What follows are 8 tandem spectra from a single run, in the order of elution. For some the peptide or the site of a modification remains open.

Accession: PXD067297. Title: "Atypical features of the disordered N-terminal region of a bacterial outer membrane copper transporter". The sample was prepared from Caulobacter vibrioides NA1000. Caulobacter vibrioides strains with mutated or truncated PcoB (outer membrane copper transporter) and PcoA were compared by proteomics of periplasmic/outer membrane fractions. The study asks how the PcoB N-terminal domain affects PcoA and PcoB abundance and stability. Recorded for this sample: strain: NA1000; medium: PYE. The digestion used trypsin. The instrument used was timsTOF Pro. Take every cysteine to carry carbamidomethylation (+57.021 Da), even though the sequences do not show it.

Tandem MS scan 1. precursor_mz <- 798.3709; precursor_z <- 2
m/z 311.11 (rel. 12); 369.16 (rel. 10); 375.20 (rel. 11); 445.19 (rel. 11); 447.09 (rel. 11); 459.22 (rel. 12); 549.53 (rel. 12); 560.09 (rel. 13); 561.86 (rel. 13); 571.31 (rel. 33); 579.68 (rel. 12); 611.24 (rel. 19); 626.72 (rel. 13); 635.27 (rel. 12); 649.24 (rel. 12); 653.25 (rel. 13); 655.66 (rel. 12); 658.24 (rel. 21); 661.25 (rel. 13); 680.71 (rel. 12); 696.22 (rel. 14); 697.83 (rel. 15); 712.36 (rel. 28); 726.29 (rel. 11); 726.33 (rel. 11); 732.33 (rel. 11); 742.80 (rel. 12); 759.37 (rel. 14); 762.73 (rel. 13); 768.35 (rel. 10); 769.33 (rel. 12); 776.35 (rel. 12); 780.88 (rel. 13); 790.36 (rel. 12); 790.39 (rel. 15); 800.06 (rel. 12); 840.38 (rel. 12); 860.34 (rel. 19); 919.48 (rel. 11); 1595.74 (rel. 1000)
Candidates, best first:
1) GDSNRTNDFTINNK - 60%
2) something unlisted - 40%
Observed mass: 1594.727 Da
Peak annotations:
375.20 → y3
571.31 → y5-18
712.36 → y12^2+
860.34 → b8
1595.74 → precursor

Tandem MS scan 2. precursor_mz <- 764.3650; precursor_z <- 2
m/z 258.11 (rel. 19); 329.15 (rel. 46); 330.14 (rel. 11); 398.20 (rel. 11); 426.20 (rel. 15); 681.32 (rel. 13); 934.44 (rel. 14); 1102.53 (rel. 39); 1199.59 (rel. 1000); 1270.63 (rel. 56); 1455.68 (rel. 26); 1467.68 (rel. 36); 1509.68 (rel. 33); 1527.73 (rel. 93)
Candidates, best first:
1) DAAAPPASAQDAEVSK - 90%
Error: -3.8 ppm
Bond coverage: 5 of 15
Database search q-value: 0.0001
Observed mass: 1526.715 Da
Order taken from the database: D1-A3, P6-A7, A9-K16
Peak annotations:
258.11 → b3
329.15 → b4
398.20 → a5
426.20 → b5
681.32 → b8
934.44 → y9
1102.53 → y11
1199.59 → y12
1270.63 → y13
1527.73 → precursor

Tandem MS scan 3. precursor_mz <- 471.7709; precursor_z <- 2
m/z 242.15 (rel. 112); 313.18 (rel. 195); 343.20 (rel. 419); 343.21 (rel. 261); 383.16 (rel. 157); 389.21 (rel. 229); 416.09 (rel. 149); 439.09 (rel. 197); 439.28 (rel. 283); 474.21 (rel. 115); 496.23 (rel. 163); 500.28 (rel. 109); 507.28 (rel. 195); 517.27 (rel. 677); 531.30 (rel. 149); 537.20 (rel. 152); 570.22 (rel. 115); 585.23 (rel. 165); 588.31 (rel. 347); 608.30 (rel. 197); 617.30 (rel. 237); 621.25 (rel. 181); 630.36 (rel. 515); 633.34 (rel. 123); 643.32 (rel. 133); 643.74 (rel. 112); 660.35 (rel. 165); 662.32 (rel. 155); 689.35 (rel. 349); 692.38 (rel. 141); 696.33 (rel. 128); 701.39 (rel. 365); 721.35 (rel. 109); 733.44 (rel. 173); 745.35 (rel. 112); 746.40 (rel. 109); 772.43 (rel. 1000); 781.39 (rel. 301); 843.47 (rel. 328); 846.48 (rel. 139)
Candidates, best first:
1) VAAAIQVDR - 99%
Error: -2.3 ppm
Bond coverage: 6 of 8
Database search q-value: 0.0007
Observed mass: 941.527 Da
Order taken from the database: V7-R9
Peak annotations:
242.15 → b3
313.18 → b4
389.21 → y3
517.27 → y4
630.36 → y5
701.39 → y6
772.43 → y7
843.47 → y8

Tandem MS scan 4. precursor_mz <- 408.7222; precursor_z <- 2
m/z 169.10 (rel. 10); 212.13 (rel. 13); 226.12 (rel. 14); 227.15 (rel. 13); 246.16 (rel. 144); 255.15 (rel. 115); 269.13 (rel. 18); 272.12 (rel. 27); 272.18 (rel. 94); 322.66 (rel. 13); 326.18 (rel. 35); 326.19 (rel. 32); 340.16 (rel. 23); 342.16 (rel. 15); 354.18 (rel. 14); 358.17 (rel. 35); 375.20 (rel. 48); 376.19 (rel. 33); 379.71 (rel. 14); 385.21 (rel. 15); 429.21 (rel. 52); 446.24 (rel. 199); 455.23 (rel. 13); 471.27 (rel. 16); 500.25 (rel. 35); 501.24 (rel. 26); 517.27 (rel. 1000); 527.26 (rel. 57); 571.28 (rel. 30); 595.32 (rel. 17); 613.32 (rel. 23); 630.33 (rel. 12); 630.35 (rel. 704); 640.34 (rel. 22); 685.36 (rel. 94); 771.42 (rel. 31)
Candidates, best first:
1) WLAAEAR - 99%
Error: +1.1 ppm
Bond coverage: 5 of 6
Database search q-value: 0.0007
Observed mass: 815.430 Da
Order taken from the database: A6-R7
Peak annotations:
246.16 → y2
272.12 → int(AAE)
272.18 → a2
358.17 → y3-17
375.20 → y3
385.21 → int(LAAE)
429.21 → y4-17
446.24 → y4
500.25 → y5-17
517.27 → y5
571.28 → b5
613.32 → y6-17
630.35 → y6

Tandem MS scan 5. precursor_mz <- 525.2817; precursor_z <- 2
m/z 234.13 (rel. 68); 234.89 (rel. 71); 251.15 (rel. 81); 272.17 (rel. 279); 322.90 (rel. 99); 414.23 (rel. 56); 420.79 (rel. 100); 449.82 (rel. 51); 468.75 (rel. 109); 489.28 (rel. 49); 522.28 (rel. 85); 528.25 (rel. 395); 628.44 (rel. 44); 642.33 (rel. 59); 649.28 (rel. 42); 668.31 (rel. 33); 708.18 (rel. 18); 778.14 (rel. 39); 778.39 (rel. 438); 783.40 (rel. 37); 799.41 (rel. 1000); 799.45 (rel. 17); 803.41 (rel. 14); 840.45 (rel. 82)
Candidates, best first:
1) IHPMLADPR - 90%
Error: +0.1 ppm
Bond coverage: 3 of 8
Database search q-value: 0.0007
Observed mass: 1048.549 Da
Order taken from the database: P3-D7, P8-R9
Peak annotations:
251.15 → b2
272.17 → y2
468.75 → y8^2+
528.25 → int(PMLAD)
778.39 → b7
799.41 → y7

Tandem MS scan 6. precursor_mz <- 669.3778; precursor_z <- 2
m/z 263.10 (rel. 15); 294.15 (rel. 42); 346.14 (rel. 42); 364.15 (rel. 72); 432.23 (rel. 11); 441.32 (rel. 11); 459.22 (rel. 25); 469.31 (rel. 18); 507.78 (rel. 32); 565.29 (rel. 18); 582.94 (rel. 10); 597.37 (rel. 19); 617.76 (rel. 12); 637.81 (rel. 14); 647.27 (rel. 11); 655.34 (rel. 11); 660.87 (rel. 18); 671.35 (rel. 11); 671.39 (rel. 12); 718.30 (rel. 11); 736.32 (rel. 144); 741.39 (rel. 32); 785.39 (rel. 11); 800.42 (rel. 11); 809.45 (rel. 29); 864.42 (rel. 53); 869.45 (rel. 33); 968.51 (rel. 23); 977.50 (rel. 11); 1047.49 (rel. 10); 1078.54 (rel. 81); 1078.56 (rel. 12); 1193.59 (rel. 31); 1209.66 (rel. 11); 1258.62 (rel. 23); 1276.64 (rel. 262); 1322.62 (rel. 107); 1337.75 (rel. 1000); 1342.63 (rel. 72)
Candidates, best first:
1) KAGLVQPDGSIPR - 90%
Error: -3.9 ppm
Bond coverage: 5 of 12
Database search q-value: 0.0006
Observed mass: 1336.741 Da
Order taken from the database: A2-L4, P7-D8, G9-R13
Peak annotations:
441.32 → a5
469.31 → b5
597.37 → b6
660.87 → precursor-17^2+
741.39 → y7
809.45 → b8
869.45 → y8
968.51 → y9
1209.66 → y12
1337.75 → precursor

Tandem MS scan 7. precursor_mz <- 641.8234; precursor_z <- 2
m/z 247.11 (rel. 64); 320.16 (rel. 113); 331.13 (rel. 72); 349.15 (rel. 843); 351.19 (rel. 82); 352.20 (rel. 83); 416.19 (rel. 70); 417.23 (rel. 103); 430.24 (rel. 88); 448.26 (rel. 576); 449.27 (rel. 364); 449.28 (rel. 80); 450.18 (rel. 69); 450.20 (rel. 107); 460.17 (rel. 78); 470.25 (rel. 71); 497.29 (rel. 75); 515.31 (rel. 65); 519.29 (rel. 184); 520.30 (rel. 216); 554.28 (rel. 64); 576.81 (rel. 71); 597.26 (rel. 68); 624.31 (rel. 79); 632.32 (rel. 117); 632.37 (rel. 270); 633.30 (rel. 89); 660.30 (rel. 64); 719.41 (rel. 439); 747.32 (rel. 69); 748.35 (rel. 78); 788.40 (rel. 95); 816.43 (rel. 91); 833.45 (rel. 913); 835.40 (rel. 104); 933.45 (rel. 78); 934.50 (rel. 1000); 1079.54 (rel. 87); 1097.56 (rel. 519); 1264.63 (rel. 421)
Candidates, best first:
1) NAYTNSLAPGFK - 99%
Error: -2.4 ppm
Bond coverage: 7 of 11
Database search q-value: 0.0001
Observed mass: 1281.632 Da
Order taken from the database: N1-A2, P9-K12
Peak annotations:
349.15 → b3
417.23 → y8^2+
430.24 → y4-18
448.26 → y4
450.20 → b4
519.29 → y5
632.37 → y6
719.41 → y7
747.32 → b7-17
816.43 → y8-17
833.45 → y8
835.40 → b8
934.50 → y9
1079.54 → y10-18
1097.56 → y10

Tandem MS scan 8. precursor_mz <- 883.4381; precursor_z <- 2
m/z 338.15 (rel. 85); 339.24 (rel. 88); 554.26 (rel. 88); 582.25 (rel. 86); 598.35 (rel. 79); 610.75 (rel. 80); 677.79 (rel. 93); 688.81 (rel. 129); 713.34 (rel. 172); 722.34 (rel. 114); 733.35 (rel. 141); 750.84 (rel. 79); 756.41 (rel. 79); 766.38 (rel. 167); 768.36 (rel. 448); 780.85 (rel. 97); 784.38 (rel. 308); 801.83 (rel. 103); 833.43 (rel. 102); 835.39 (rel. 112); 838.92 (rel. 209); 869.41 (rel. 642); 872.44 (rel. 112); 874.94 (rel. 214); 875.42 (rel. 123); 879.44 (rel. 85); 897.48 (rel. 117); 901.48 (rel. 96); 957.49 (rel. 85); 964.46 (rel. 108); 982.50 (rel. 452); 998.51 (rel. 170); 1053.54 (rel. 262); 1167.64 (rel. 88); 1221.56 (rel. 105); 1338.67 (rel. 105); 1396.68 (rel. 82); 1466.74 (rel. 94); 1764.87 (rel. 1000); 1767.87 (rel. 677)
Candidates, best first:
1) GELAGGDLAITPM[+15.9949]VSYR - 90%
Error: -5.7 ppm
Bond coverage: 6 of 16
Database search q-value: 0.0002
Observed mass: 1764.862 Da
Order taken from the database: G1-L3, A4-G5, G6-L8, P12-R17
Peak annotations:
582.25 → b7-18
713.34 → b8
766.38 → b9-18
768.36 → y6
784.38 → b9
869.41 → y7
874.94 → precursor-17^2+
879.44 → b10-18
897.48 → b10
982.50 → y8
998.51 → b11
1053.54 → y9
1338.67 → y12
1466.74 → y14